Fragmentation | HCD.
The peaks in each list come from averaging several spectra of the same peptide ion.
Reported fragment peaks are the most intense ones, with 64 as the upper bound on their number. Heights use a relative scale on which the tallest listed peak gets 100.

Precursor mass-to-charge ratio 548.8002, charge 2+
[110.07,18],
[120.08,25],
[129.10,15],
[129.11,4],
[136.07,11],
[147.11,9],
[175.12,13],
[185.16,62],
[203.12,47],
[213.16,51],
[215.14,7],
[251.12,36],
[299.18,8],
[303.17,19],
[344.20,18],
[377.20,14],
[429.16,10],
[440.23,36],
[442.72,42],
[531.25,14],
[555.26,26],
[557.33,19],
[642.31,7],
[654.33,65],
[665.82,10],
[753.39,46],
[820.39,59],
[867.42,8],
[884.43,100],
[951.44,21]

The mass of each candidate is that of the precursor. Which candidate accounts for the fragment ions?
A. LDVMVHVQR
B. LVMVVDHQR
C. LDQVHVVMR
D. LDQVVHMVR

Answer: B
How many b and y ions match? 2 for A, 11 for B, 1 for C and 1 for D.

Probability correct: 99%
Assigned peaks:
175.12  y1 +R
303.17  y2 +Q
440.23  y3 +H
555.26  y4 +D
654.33  y5 +V
753.39  y6 +V
377.20  y6++
884.43  y7 +M
442.72  y7++
213.16  b2 +LV
344.20  b3 +M
185.16  a2
110.07  imm H
129.11  imm R